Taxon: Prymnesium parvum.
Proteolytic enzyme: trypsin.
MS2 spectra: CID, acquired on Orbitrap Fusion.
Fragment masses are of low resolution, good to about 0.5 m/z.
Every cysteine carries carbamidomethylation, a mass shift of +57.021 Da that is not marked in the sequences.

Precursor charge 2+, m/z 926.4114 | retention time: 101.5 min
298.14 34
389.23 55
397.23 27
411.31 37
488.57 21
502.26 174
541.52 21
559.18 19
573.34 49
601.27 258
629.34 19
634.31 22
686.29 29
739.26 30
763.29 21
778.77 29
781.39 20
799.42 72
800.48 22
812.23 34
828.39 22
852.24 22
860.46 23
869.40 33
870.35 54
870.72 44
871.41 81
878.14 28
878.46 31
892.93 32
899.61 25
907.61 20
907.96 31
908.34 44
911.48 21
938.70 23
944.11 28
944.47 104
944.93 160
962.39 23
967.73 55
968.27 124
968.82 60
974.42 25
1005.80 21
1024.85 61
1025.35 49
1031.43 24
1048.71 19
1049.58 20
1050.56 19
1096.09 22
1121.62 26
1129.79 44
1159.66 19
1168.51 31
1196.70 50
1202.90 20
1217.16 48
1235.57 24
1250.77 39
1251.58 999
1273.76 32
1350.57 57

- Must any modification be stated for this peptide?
  No modification to report.

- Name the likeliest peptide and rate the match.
  DLCLVPEFGQCDGVDK
Certainty: 99%

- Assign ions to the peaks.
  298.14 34 none
389.23 55 b3
397.23 27 none
411.31 37 none
488.57 21 none
502.26 174 b4
541.52 21 none
559.18 19 none
573.34 49 a5
601.27 258 b5
629.34 19 none
634.31 22 none
686.29 29 none
739.26 30 none
763.29 21 none
778.77 29 none
781.39 20 none
799.42 72 a7
800.48 22 none
812.23 34 none
828.39 22 none
852.24 22 none
860.46 23 none
869.40 33 none
870.35 54 none
870.72 44 none
871.41 81 none
878.14 28 none
878.46 31 y8
892.93 32 none
899.61 25 none
907.61 20 none
907.96 31 none
908.34 44 none
911.48 21 none
938.70 23 none
944.11 28 none
944.47 104 none
944.93 160 none
962.39 23 none
967.73 55 none
968.27 124 none
968.82 60 none
974.42 25 b8
1005.80 21 none
1024.85 61 none
1025.35 49 y9
1031.43 24 b9
1048.71 19 none
1049.58 20 none
1050.56 19 none
1096.09 22 none
1121.62 26 none
1129.79 44 none
1159.66 19 none
1168.51 31 none
1196.70 50 none
1202.90 20 none
1217.16 48 none
1235.57 24 none
1250.77 39 none
1251.58 999 y11
1273.76 32 none
1350.57 57 y12